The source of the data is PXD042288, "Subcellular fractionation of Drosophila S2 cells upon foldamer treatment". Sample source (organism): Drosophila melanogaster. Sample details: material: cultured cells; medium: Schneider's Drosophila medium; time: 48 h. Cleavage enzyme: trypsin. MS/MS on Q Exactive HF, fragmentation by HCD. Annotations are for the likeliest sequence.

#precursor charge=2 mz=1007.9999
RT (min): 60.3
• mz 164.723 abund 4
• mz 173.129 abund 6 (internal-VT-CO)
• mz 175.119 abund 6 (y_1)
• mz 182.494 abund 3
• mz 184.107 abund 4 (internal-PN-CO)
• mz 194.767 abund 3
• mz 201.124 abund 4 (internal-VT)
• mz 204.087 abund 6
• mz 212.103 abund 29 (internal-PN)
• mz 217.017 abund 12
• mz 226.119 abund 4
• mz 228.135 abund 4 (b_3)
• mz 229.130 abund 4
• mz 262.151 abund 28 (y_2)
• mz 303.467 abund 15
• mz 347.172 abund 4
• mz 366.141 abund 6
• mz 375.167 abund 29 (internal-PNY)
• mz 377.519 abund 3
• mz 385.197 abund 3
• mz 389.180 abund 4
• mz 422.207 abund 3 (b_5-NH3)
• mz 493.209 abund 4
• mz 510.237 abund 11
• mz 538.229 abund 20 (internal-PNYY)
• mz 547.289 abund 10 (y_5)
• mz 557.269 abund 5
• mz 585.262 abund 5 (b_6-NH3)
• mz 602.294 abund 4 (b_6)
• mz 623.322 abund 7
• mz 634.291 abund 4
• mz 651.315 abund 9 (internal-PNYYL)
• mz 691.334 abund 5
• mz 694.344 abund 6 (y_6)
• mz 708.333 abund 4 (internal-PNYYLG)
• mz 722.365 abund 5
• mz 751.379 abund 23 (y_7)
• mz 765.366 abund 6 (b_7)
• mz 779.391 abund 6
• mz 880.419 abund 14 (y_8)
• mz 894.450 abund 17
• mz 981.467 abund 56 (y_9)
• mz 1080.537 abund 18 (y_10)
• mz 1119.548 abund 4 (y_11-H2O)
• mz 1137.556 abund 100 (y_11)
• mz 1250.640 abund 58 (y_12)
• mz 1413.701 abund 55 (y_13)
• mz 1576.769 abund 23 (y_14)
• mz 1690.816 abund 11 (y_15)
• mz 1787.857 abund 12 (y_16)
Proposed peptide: AGVPNYYLGVTEGFGLDSR
Confidence: almost certain, 99%
Competing matches: none found
Modified residues: none
Chemical formula: C91H135N23O29
Calculated monoisotopic mass: 2013.9796 Da
Error: +2.8 ppm
Bonds covered: 14 of 18
From protein: Phosphoribosylformylglycinamidine synthase (Pfas, P35421)
Position in protein: 994-1012
Observed mass: 2013.985 Da
Stretches of unproven order: A1-V3, G15-D17